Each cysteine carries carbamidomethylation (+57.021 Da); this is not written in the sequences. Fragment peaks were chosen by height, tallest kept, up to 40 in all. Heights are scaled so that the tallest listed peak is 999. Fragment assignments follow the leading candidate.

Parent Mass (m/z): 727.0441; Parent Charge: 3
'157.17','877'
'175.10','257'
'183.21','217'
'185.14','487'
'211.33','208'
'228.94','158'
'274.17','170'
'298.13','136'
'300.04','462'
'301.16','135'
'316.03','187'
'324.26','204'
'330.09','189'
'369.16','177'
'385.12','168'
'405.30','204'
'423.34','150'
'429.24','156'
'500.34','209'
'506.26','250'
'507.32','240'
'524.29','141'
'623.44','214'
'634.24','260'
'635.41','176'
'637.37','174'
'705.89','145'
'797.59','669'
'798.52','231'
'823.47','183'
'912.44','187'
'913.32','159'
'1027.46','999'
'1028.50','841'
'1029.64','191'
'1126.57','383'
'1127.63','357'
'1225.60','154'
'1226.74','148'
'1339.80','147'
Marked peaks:
- 157.17: a2+
- 175.10: y1+
- 185.14: b2+
- 274.17: y2+
- 300.04: b3+
- 405.30: y3+
- 500.34: b5+
- 506.26: y4+
- 634.24: y5+ or b12++
- 797.59: y6+
- 798.52: y6+ isotope
- 823.47: b8-H2O+
- 912.44: y7+
- 1027.46: y8+
- 1126.57: y9+
- 1225.60: y10+
- 1226.74: y10+ isotope
Matches:
* ALDLSMPILVVDDYQTMVR (99%)
Modified residues: none | Chemical formula: C96H159N23O30S2 | Calculated mass: 2178.1065 Da | Error: +1.8 ppm | Protein's organism: Methylorubrum extorquens | Observed mass: 2178.110 Da | Order not fixed by the main ion series: A1-L2, L4-S5, M6-L9, Y14-Q15

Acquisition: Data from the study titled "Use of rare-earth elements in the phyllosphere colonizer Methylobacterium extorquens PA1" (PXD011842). The material is from Methylorubrum extorquens PA1. Conditions of this sample: strain: PA1; material: bacterial cells. Proteins were digested with trypsin. MS instrument: Orbitrap Fusion | fragmentation: HCD. Fragment m/z values are accurate only to about 0.5.